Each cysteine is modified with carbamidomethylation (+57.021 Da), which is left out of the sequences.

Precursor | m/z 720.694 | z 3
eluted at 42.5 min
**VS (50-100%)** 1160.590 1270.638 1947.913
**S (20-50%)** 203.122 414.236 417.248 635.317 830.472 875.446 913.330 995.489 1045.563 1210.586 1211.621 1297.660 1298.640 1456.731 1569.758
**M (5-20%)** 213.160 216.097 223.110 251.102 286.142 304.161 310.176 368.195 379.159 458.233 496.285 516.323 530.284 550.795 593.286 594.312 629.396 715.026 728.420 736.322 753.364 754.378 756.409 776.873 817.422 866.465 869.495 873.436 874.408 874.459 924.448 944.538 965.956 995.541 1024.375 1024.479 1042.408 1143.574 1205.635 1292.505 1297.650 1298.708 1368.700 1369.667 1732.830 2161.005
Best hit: LVTNYNSAHDTNSNLVIER
Match probability: 0.99
Bonds covered: 10 of 18
Fragment annotation:
* 213.160 = b2
* 304.161 = y2
* 379.159 = internal TNY
* 414.236 = internal SNLV
* 417.248 = y3
* 629.396 = y5
* 776.873 = y14-NH3 2+
* 830.472 = y7
* 965.956 = y17-NH3 2+
* 1045.563 = y9
* 1143.574 = y10-NH3
* 1160.590 = y10
* 1297.650 = y11
* 1569.758 = y14
* 1732.830 = y15
* 1947.913 = y17

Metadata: This one is from Oncorhynchus mykiss. Sample conditions: material: posterior intestinal mucosa; treatment: mock exposure (sterile tryptic soya broth); time: 3 days post exposure; extract: FASP tryptic digest. Peptides were generated by digestion with trypsin. The instrument in this experiment was TripleTOF 5600.